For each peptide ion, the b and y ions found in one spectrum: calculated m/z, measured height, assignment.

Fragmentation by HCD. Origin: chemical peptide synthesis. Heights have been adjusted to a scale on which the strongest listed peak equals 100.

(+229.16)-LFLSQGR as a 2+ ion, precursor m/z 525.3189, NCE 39
175.119|49 (y1)
232.140|11 (y2)
343.254|100 (b1)
360.199|7 (y3)
447.231|14 (y4)
490.323|69 (b2)
560.315|19 (y5)
603.407|46 (b3)
690.439|31 (b4)
707.383|51 (y6)
818.497|12 (b5)
875.519|15 (b6)

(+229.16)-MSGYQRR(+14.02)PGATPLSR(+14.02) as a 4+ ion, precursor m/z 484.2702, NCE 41
189.135|69 (y1)
243.655|38 (y4^2)
276.167|34 (y2)
358.208|2 (y7^2)
361.211|16 (b1)
374.873|5 (b7^3)
380.232|3 (y10^3)
389.251|56 (y3)
406.735|4 (y8^2)
426.231|3 (b9^3)
448.243|19 (b2)
449.910|7 (b10^3)
476.747|10 (b6^2)
477.272|11 (y12^3)
483.592|12 (b11^3)
486.303|100 (y4)
491.793|5 (y9^2)
505.264|67 (b3)
515.943|3 (b12^3)
525.290|9 (y14^3)
582.649|4 (b14^3)
587.351|11 (y5)
668.328|16 (b4)
715.410|7 (y7)
796.386|7 (b5)
812.462|17 (y8)

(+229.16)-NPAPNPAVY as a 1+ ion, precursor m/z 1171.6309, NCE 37
182.081|1 (y1)
281.150|6 (y2)
344.213|100 (b1)
441.266|57 (b2)
449.239|13 (y4)
512.303|69 (b3)
609.356|2 (b4)
660.335|3 (y6)
723.399|23 (b5)
820.451|3 (b6)
828.425|1 (y8)
891.489|8 (b7)
990.557|2 (b8)

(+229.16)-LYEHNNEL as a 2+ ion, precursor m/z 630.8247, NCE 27
343.254|2 (b1)
375.187|3 (y3)
386.713|8 (b4^2)
443.735|22 (b5^2)
489.230|3 (y4)
500.756|36 (b6^2)
506.318|2 (b2)
565.277|100 (b7^2)
626.289|3 (y5)
635.360|9 (b3)
772.419|11 (b4)
886.462|4 (b5)